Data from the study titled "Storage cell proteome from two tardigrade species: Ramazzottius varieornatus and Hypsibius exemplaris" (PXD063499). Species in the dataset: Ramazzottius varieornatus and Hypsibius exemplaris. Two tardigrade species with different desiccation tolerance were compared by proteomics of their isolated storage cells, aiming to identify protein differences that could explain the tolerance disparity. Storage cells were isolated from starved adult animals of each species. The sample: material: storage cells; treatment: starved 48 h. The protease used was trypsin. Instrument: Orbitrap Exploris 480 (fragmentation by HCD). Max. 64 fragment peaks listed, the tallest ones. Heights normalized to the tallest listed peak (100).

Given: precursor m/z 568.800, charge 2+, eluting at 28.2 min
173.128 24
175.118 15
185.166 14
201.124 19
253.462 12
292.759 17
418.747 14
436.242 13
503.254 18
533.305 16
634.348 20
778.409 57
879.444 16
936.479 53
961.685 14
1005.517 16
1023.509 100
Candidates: {"LSGTGSTGSTIR": "75%", "ISGTGSTGSTIR": "20%"}
The sequence fits with Ile and with Leu.
Observed mass: 1135.585 Da
Annotation, taking the likeliest candidate:
173.128: a2
175.118: y1
201.124: b2
503.254: b6
533.305: y5
634.348: y6
778.409: y8
879.444: y9
936.479: y10
1023.509: y11